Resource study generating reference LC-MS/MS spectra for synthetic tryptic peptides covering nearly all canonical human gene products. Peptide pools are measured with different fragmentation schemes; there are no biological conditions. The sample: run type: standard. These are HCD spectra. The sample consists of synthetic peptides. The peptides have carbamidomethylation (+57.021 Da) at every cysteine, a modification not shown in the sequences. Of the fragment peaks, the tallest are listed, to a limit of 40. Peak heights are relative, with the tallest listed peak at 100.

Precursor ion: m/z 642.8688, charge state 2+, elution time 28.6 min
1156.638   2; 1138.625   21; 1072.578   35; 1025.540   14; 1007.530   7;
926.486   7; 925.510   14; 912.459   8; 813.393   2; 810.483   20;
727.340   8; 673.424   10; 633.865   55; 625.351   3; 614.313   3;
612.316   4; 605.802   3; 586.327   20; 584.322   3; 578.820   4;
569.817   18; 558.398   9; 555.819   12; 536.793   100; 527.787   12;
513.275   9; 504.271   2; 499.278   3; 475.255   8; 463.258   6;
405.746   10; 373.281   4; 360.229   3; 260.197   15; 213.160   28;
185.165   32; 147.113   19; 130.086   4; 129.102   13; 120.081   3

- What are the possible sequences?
  LVFDHDGKIIK
Match probability: 0.99

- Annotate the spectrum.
  y1 (147.113), y2 (260.197), y3 (373.281), y5 (558.398), y6 (673.424), y7 (810.483), y7^2+ (405.746), y8 (925.510), y8^2+ (463.258), y9 (1072.578), y9^2+ (536.793), y10^2+ (586.327), b2 (213.160), b3 (360.229), b4 (475.255), b5 (612.316), b6 (727.340), b8 (912.459), b9 (1025.540), b9^2+ (513.275), b10 (1138.625), b10^2+ (569.817), y1-H2O (129.102), y1-NH3 (130.086), y9-H2O^2+ (527.787), b9-H2O (1007.530), b9-H2O^2+ (504.271), a2 (185.165), a5 (584.322), parent-H2O^2+ (633.865), F immonium (120.081)

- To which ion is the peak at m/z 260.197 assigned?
  Peak m/z 260.197 -> y2: the last 2 residues (IK), charge 1+.

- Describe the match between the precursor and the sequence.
  m/z calculated: 642.8692. Resulting error: -0.6 ppm.

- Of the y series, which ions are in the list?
  y1, y2, y3, y5, y6, y7, y8, y9 and y10.